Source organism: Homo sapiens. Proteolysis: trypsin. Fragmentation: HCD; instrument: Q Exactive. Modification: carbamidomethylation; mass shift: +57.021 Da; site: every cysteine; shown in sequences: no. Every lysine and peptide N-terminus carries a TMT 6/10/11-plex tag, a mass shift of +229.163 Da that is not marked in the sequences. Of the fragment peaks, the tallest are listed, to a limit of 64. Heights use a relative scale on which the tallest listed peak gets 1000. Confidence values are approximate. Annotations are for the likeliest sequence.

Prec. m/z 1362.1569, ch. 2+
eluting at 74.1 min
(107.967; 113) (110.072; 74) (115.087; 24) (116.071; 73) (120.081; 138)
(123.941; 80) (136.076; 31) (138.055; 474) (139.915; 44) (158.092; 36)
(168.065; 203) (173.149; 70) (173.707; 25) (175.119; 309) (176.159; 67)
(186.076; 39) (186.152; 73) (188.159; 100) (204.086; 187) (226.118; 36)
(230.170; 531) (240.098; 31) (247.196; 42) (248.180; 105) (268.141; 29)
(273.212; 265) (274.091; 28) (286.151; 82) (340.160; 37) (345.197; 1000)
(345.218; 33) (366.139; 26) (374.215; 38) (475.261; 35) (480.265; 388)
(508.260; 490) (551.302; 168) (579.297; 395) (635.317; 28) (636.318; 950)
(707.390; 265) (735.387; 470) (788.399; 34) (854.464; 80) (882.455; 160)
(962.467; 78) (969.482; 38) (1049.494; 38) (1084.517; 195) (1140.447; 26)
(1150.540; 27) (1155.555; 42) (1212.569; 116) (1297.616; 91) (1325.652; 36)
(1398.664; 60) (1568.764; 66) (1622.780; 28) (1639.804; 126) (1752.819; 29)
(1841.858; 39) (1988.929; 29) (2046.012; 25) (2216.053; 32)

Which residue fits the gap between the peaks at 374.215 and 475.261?
gap=101.046; residue=threonine (T); residue mass=101.048

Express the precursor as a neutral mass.
A neutral mass of 2722.299 Da follows from (m/z − 1.00728) × 2.

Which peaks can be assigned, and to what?
175.119 = y1 +R | 374.215 = y3 +AQ | 475.261 = y4 +T | 788.399 = y7 +GQQ | 962.467 = y9 +SS | 1049.494 = y10 +S | 1150.540 = y11 +T | 1297.616 = y12 +F | 1398.664 = y13 +T | 1568.764 = y15 +GL | 1639.804 = y16 +A | 1841.858 = y18 +SD | 1988.929 = y19 +F | 2216.053 = y22 +AGV | 345.197 = b1 +D | 508.260 = b2 +Y | 579.297 = b3 +A | 636.318 = b4 +G | 735.387 = b5 +V | 882.455 = b6 +F | 969.482 = b7 +S | 1084.517 = b8 +D | 1155.555 = b9 +A | 1212.569 = b10 +G | 1325.652 = b11 +L | 158.092 = y1-NH3 | 286.151 = y2-NH3 | 1622.780 = y16-NH3 | 480.265 = a2 | 551.302 = a3 | 707.390 = a5 | 854.464 = a6 | 120.081 = imm(F) | 136.076 = imm(Y) | 230.170 = whole tag

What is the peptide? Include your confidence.
1. DYAGVFSDAGLTFTSSSGQQTAQR (prob. 99%)